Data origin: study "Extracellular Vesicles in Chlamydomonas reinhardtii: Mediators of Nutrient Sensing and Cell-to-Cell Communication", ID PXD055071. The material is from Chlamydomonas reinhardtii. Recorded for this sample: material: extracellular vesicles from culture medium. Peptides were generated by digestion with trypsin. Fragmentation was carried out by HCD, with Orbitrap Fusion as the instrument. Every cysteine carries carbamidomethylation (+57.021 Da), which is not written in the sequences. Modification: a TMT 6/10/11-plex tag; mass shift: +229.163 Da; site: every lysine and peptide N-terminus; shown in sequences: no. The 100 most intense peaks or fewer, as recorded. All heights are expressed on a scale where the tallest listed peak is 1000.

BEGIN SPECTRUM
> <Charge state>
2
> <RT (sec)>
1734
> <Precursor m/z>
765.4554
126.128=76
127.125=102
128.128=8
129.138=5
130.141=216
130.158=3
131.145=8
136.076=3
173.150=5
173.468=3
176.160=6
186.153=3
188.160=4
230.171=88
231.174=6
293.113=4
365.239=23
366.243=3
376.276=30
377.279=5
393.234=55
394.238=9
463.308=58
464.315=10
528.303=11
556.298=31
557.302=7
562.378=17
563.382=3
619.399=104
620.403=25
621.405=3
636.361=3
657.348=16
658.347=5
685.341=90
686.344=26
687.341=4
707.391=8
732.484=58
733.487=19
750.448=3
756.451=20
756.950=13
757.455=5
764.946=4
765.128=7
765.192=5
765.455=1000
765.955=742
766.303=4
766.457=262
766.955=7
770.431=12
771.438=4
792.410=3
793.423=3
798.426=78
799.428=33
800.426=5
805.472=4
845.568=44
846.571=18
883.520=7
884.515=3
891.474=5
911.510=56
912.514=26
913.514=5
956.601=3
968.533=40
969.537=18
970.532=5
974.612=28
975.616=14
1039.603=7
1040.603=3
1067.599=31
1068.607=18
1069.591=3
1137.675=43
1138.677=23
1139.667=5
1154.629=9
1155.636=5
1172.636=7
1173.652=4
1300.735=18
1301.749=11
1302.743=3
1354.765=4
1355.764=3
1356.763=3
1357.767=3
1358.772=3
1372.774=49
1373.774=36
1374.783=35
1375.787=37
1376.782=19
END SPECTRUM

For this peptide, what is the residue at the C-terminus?
Lysine, written K.

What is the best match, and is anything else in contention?
YYELLGVSK 99%

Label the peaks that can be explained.
765.455 precursor^2 | 765.955 precursor^2 13C | 766.457 precursor^2 13C2 | 130.141 tag reporter | 619.399 y4 | 127.125 tag reporter | 685.341 b3 | 230.171 tag ion | 798.426 b4 | 126.128 tag reporter | 732.484 y5 | 463.308 y2 | 911.510 b5 | 393.234 b1 | 845.568 y6 | 1137.675 y8 | 968.533 b6 | 799.428 b4 13C | 1067.599 b7 | 556.298 b2 | 376.276 y1 | 974.612 y7 | 912.514 b5 13C | 686.344 b3 13C | 620.403 y4 13C | 1138.677 y8 13C | 365.239 a1 | 756.451 precursor-H2O^2 | 733.487 y5 13C | 969.537 b6 13C | 1068.607 b7 13C | 846.571 y6 13C | 562.378 y3 | 657.348 a3 | 975.616 y7 13C | 756.950 precursor-H2O^2 13C | 770.431 a4 | 528.303 a2 | 464.315 y2 13C | 1154.629 b8 | 394.238 b1 13C | 128.128 tag reporter | 131.145 tag reporter | 557.302 b2 13C | 766.955 precursor^2 13C3 | 883.520 a5 | 1039.603 a7 | 231.174 tag ion 13C | 1155.636 b8 13C | 757.455 precursor-H2O^2 13C2 | 658.347 a3 13C | 970.532 b6 13C2 | 129.138 tag reporter | 377.279 y1 13C | 800.426 b4 13C2 | 913.514 b5 13C2 | 771.438 a4 13C | 687.341 b3 13C2 | 293.113 int(YE) | 366.243 a1 13C | 563.382 y3 13C | 956.601 y7-H2O | 136.076 imm(Y) | 621.405 y4 13C2 | 1040.603 a7 13C

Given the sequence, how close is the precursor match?
The mass error is +3.6 ppm, as the calculated m/z is 765.4526.